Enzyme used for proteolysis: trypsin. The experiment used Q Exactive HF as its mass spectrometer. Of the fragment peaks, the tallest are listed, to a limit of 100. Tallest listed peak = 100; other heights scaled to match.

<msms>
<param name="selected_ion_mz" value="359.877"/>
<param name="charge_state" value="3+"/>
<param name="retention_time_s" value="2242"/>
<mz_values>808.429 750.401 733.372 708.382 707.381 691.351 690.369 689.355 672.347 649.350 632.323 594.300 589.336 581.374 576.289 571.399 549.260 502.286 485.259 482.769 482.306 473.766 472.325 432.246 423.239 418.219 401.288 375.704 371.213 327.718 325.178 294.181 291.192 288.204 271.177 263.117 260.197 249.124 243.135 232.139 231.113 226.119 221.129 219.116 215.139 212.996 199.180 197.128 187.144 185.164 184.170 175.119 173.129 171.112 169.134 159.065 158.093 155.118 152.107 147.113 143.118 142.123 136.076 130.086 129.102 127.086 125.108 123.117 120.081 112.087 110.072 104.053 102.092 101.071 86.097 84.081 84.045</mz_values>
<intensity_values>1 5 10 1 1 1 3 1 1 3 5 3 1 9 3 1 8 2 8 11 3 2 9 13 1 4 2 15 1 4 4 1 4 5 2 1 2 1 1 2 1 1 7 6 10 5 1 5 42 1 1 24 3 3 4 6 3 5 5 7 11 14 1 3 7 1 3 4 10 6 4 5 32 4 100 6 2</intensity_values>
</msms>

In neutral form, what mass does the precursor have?
The expression (m/z − 1.00728) × 3 evaluates to 1076.609 Da.

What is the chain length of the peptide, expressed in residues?
Peptide length = 9 residues.

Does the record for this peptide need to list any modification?
Nope.

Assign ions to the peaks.
175.12 y1 +R, 502.29 y4 +NGR, 649.35 y5 +F, 325.18 y5^2, 750.40 y6 +T, 375.70 y6^2, 432.25 y7^2 +I, 482.77 y8^2 +T, 215.14 b2 +LT, 158.09 y1-17, 371.21 y3-17, 485.26 y4-17, 243.14 y4-17^2, 632.32 y5-17, 733.37 y6-17, 423.24 y7-18^2, 473.77 y8-18^2, 197.13 b2-18, 187.14 a2, 221.13 int TF-28, 231.11 int TF-18, 249.12 int TF, 86.10 Imm-L/I, 112.09 Imm-R-17, 120.08 Imm-F

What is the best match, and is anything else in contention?
1. LTITFNGRR (confidence 99%)

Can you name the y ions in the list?
y1, y4, y5, y6, y7 and y8.